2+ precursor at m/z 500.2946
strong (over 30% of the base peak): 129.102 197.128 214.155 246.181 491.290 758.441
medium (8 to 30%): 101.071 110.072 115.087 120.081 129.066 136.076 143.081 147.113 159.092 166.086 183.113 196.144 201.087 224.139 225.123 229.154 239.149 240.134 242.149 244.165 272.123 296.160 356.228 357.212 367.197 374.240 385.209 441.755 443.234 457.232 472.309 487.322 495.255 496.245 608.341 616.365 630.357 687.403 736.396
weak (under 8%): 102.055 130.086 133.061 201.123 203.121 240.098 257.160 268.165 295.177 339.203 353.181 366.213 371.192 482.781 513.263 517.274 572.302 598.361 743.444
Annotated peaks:
101.071,a1
102.055,immonium E
115.087,int. AA-CO
143.081,int. AA
201.087,int. AE
214.155,a2
224.139,b2-H2O
225.123,b2-NH3
229.154,y2-NH3
242.149,b2
244.165,y4²⁺
246.181,y2
257.160,int. QK
272.123,int. AAE
295.177,b3-H2O
296.160,b3-NH3
353.181,int. ELQ-H2O
356.228,y3-H2O
357.212,y3-NH3
366.213,b4-H2O
367.197,b4-NH3
371.192,int. ELQ
374.240,y3
385.209,int. LAAE
441.755,b8²⁺
487.322,y4
491.290,precursor-H2O²⁺
495.255,b5-H2O
513.263,b5
598.361,y5-H2O
608.341,b6-H2O
616.365,y5
687.403,y6
736.396,b7-H2O
758.441,y7
Likeliest peptide: QLAAELQKV
Probability correct: 99%
Calculated monoisotopic mass: 998.5760 Da | Precursor error: -1.4 ppm | Cleavages seen: 7 of 8 | Observed mass: 998.575 Da | Specificity: one end was not made by the enzyme | Order not shown by the fragments: Q1-L2

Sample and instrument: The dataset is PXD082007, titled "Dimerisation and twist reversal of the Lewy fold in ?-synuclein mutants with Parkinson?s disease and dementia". The sample material stems from Homo sapiens. Conditions of this sample: material: brain; extract: sarkosyl-insoluble fraction; method: label-free LC-MS/MS, Q Exactive Plus. Digestion enzyme: trypsin. The fragmentation method was HCD.